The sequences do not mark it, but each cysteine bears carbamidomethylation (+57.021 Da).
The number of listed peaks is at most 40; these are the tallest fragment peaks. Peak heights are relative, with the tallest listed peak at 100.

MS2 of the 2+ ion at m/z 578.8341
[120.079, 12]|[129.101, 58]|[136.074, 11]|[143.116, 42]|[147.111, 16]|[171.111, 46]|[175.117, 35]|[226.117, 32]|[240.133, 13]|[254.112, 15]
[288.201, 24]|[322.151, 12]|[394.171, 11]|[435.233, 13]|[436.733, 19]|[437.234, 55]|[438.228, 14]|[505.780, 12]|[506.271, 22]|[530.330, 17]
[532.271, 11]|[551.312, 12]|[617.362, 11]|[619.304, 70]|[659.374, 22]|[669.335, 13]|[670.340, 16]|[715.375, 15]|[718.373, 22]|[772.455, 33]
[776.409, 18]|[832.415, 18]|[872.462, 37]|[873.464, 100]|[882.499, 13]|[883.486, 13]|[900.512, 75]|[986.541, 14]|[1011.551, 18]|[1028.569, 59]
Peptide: KQQLEIELR - 90%
Modified residues: none; Chemical formula: C50H89N15O16; Precursor mass error: -6.5 ppm; Bonds covered: 7 of 8; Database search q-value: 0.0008; Protein's organism: Mus musculus; Precursor neutral mass: 1155.654 Da; Order taken from the database: I6-E7
Identified fragments:
175.117	y1
240.133	b2-NH3
288.201	y2
435.233	b7²⁺
505.780	y8-H2O²⁺
506.271	y8-NH3²⁺
530.330	y4
659.374	y5
772.455	y6
882.499	y7-H2O
883.486	y7-NH3
900.512	y7
1011.551	y8-NH3
1028.569	y8

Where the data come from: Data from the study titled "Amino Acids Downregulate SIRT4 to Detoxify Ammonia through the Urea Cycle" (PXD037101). The sample under study is from Mus musculus. Conditions of this sample: material: liver; extract: carbamyl-lysine peptide immunoenrichment. The protein sample was treated with trypsin for digestion. For these measurements the instrument was Orbitrap Fusion Lumos and fragmentation was done by HCD.